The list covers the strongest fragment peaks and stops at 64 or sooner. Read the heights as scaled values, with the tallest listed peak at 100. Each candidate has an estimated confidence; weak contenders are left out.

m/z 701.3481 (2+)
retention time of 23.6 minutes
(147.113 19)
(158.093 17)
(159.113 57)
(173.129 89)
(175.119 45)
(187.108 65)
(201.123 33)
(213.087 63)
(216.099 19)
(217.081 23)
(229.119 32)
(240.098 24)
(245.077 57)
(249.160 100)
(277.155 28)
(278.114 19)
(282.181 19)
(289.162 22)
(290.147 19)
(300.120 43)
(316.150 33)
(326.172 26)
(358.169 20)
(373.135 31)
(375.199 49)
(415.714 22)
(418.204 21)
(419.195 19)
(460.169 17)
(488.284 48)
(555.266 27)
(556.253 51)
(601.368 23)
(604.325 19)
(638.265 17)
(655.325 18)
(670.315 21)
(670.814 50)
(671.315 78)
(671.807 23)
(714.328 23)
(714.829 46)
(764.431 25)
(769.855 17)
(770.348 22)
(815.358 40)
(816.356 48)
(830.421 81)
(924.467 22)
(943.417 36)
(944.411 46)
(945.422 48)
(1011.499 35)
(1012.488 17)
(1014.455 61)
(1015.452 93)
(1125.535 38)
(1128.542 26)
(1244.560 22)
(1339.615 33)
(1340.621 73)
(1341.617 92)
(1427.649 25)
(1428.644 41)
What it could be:
#1 IYNSC(cam)YIINNK	99%
PTMs: carbamidomethylation on C5
Formula: C62H96N16O19S
Calculated mass: 1400.6758 Da
Mass error: +4.1 ppm
Share of listed intensity explained: 18%
Neutral mass: 1400.682 Da
Peak labels: 249.160 (a2) | 375.199 (y3) | 488.284 (y4) | 1125.535 (y9) | 1011.499 (y8) | 277.155 (b2) | 764.431 (y6) | 601.368 (y5) | 924.467 (y7) | 358.169 (y3-NH3) | 147.113 (y1) | 638.265 (b5)

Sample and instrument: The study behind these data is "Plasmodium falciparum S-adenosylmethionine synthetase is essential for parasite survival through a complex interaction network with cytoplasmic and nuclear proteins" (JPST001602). Sample details: organism: Plasmodium falciparum; strain: NF54; extract: streptavidin pull-down of biotinylated proteins; method: nanoLC-MS/MS Orbitrap Exploris 480 DDA positive mode. Cleavage enzyme: trypsin. Fragmentation method: HCD.